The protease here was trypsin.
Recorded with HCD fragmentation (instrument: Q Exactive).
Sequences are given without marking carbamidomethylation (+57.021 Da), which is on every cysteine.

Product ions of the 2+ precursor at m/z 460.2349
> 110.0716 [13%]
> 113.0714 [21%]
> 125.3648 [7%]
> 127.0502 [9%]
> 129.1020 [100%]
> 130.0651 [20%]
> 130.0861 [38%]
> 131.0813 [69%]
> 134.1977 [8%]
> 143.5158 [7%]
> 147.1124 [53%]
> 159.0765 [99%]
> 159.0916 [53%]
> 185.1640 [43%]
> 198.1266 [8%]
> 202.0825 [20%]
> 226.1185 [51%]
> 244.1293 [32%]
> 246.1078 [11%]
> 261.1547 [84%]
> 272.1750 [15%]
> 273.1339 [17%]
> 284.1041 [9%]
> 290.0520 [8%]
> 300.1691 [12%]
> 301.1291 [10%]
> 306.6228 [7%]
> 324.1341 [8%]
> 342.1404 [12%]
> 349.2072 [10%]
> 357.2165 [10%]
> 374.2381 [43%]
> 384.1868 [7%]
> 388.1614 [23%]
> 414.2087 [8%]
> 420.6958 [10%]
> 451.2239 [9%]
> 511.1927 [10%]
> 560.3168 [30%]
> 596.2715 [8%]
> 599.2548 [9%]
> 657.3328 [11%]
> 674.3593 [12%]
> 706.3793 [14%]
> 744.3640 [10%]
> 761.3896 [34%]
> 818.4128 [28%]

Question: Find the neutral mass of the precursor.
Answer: Evaluating 2 × (m/z − 1.00728) gives 918.455 Da.

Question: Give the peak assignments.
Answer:
y1 +K: 147.11
y2 +N: 261.15
y3 +L: 374.24
y4 +W: 560.32
y5 +N: 674.36
y6 +S: 761.39
y7 +G: 818.41
b2 +TG: 159.08
b3 +S: 246.11
y1-H2O: 129.10
y1-NH3: 130.09
y2-NH3: 244.13
y5-NH3: 657.33
y6-NH3: 744.36
b4-H2O: 342.14
a2: 131.08
p-H2O++: 451.22
internal SN: 202.08
internal WL-CO: 272.18
internal NW-CO: 273.13
internal WL: 300.17
internal NW: 301.13
internal SNW: 388.16
internal NWL: 414.21
imm(W): 159.09

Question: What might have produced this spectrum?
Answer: TGSNWLNK (99%)

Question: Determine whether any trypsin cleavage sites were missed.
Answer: No site was missed.

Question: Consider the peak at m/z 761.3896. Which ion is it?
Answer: m/z 761.3896: y6, the last 6 residues (SNWLNK), charge 1+.

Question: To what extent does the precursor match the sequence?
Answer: Against the calculated m/z of 460.2352, the error is -0.7 ppm.